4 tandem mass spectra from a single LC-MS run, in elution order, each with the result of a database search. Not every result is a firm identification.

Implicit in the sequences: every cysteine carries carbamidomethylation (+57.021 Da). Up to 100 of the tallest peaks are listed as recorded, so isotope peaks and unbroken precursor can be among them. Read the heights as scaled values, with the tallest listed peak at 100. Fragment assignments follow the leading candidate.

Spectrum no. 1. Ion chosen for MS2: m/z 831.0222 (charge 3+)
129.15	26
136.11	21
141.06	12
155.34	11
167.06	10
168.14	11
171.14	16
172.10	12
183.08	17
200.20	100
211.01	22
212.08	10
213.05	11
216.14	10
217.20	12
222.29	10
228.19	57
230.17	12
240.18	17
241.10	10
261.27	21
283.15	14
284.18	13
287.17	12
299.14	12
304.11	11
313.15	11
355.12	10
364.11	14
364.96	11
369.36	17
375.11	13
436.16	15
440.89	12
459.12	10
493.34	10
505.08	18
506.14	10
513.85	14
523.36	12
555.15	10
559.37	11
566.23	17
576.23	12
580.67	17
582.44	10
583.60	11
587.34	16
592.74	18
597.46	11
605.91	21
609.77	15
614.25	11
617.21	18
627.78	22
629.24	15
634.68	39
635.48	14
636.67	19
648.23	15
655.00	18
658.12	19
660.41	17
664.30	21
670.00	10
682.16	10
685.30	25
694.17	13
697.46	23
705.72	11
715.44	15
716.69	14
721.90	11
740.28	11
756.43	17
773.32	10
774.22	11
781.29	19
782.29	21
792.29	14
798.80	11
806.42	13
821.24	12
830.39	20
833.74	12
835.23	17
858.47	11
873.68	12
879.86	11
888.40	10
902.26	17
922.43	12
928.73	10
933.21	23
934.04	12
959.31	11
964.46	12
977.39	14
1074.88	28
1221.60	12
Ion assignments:
a2	200.20
b2	228.19
y5	634.68
y2	261.27
b11++	587.34
b6	629.24
y5 isotope	635.48
b3	299.14
Top hit: NLATQTQNSSKQDS[Phospho]SADEEDNK isolated at M+1 - very weak, 15%; or NLATQTQNSSKQDSS[Phospho]ADEEDNK isolated at M+1 - very weak, 15%; or NLATQTQNSS[Phospho]KQDSSADEEDNK isolated at M+1 - very weak, 10%; or NLATQTQNS[Phospho]SKQDSSADEEDNK isolated at M+1 - very weak, 5%
Too few site-determining ions to place the modification firmly.

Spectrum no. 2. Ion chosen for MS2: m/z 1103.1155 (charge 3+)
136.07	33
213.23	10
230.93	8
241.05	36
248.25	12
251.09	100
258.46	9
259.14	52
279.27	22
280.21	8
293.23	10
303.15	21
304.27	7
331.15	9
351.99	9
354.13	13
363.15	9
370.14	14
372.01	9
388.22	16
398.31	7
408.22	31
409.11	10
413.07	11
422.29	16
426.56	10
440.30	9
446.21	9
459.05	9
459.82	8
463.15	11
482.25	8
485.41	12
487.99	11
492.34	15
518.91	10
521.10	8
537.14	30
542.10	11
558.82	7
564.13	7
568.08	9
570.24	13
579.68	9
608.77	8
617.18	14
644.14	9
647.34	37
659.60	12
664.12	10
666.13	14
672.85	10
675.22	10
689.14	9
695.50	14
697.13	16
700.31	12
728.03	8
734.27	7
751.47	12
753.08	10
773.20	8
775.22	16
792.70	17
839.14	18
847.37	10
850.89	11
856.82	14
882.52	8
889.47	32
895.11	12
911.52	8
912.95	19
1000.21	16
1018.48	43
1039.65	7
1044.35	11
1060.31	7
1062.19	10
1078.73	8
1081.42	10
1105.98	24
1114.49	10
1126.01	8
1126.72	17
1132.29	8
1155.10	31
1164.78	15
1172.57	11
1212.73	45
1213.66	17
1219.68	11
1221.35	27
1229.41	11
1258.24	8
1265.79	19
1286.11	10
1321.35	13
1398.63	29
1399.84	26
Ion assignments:
a2	251.09
y10	1212.73
y8	1018.48
y5	647.34
Y immonium	136.07
y7	889.47
b3	408.22
b4	537.14
y12	1398.63
b2	279.27
y2	303.15
y10 isotope	1213.66
y14++	792.70
y6++	388.22
y6	775.22
y15++	856.82
b5	666.13
y21++	1229.41
b3 isotope	409.11
y19++	1114.49
b15-H2O++	882.52
y16-H2O+++	608.77
b22-H2O++	1258.24
b18-H2O++	1039.65
Top hit: DYEEELAN[Deamidated]DQEEEEGQGEGHENQSQEQR - weak, 50%; or DYEEELANDQ[Deamidated]EEEEGQGEGHENQSQEQR - very weak, 30%; or DYEEELANDQEEEEGQ[Deamidated]GEGHENQSQEQR - very weak, 10%
Too few site-determining ions to place the modification firmly.
Source protein: Cell division control protein 3 (CDC3, P32457)

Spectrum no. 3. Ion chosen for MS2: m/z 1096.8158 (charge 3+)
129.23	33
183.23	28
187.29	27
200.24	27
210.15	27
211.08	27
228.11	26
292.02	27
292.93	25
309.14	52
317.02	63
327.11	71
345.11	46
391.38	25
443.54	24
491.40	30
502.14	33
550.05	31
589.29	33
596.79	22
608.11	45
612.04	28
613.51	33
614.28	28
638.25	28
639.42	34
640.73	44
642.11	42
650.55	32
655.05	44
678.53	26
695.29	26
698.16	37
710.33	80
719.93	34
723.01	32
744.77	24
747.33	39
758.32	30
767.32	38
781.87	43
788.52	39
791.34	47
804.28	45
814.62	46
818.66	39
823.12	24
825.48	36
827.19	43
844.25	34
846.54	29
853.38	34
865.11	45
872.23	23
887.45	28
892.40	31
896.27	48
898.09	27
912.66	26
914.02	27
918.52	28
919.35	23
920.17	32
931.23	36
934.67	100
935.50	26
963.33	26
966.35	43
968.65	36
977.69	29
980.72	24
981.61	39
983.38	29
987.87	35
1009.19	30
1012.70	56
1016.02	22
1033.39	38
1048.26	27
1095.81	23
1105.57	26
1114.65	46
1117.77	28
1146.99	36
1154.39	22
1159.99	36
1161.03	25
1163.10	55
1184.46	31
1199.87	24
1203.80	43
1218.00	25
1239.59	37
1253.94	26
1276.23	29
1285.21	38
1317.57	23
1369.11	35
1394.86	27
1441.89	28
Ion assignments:
a3 or y3	317.02
y21++	1163.10
b3	345.11
y22+++	818.66
b17++	987.87
y5	491.40
y18++	983.38
y19++	1048.26
y20++	1105.57
b8	963.33
Top hit: ESQVEDM[Oxidation]QDDEPLANEQNTS[Phospho]RGNISSGLK isolated at M+1 - weak, 55%; or ESQVEDM[Oxidation]QDDEPLANEQNT[Phospho]SRGNISSGLK isolated at M+1 - very weak, 15%; or ESQVEDM[Oxidation]QDDEPLANEQNTSRGNIS[Phospho]SGLK isolated at M+1 - very weak, 15%; or ESQVEDM[Oxidation]QDDEPLANEQNTSRGNISS[Phospho]GLK isolated at M+1 - very weak, 10%
Too few site-determining ions to place the modification firmly.
Source protein: Essential nuclear protein 1 (ENP1, P38333)

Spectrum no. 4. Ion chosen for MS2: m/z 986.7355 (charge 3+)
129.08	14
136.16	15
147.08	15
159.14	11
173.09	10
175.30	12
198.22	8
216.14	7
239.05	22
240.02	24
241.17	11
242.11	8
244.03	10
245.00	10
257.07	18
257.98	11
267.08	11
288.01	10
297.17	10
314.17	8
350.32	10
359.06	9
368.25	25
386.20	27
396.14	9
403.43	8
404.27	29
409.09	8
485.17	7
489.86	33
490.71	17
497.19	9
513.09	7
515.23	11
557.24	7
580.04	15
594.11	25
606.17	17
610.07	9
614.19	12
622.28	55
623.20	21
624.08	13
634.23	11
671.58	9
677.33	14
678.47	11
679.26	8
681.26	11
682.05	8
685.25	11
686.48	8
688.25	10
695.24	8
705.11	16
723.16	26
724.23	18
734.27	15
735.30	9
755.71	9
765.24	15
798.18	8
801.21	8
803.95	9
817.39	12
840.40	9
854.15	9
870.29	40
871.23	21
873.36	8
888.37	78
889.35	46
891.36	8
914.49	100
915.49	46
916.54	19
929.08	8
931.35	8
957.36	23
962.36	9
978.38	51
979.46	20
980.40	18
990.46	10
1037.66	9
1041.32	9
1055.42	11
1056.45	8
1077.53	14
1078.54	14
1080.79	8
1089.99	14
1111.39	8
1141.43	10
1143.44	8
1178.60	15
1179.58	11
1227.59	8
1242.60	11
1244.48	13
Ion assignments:
y8	978.38
y8++	489.86
b8-H3PO4	957.36
y8 isotope	979.46
y5	606.17
y6	734.27
Y immonium	136.16
y20++	1089.99
b11-H3PO4	1244.48
b10++	614.19
y1	175.30
b6-H3PO4	681.26
y10	1242.60
b8	1055.42
y9	1141.43
y2	288.01
y3	359.06
y6 isotope	735.30
b10	1227.59
b8 isotope	1056.45
b3-H3PO4	314.17
a4	513.09
Top hit: S[Phospho]DEEHTFETADAGSSATYPM[Oxidation]QCSALR isolated at M+1 - strong, 90%; or SDEEHT[Phospho]FETADAGSSATYPM[Oxidation]QCSALR isolated at M+1 - very weak, 5%
Too few site-determining ions to place the modification firmly.
Modified residues: phosphorylation on S1 and oxidation on M20
Chemical formula: C117H178N33O51PS2
Monoisotopic mass: 2956.1528 Da
Source protein: Eukaryotic translation initiation factor 5A-1 (HYP2, P23301)

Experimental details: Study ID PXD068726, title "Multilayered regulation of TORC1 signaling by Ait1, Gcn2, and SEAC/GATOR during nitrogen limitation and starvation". Organism: Saccharomyces cerevisiae. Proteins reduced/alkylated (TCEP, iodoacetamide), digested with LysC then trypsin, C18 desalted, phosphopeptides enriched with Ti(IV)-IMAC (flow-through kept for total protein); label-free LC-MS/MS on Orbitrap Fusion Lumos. The digesting enzyme was trypsin. Mass spectrometer used: Orbitrap Fusion Lumos. MS2 resolution: low (0.5 m/z tolerance).